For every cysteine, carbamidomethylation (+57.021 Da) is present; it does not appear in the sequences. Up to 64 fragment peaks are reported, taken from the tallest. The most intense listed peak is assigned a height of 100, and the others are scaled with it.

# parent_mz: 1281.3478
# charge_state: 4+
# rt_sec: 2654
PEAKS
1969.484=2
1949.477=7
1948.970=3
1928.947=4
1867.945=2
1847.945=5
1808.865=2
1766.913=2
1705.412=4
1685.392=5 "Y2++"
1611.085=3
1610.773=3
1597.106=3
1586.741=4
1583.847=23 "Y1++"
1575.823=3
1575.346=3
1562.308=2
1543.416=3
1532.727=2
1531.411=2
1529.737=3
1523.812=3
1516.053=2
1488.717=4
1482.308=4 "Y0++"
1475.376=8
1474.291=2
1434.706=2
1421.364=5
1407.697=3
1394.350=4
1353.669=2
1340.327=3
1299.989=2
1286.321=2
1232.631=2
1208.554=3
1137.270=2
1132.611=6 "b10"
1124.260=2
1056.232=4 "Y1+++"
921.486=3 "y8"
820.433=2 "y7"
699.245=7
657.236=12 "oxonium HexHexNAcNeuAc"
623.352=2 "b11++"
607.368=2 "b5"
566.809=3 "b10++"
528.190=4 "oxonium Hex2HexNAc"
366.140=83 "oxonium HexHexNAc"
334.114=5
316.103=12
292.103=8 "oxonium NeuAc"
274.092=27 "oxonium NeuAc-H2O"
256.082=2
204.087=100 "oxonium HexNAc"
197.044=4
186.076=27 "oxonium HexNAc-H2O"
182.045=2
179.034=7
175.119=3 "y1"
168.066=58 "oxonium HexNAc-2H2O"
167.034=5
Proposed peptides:
- LSLHRPALEDLLLGSEAN[+2157.7830]LTCTLTGLR as its M+1 isotope: 90%
Mods: an N-glycan of composition HexNAc6Hex4NeuAc1 on N18; Monoisotopic mass: 5120.3739 Da; Cleavages seen: 6 of 26; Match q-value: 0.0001; Residues whose order the peaks leave open: L1-R5, P6-D10, L12-L19, C21-L26

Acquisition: Conditions of this sample: material: plasma. Protease for the digest: trypsin. Fragmentation | HCD.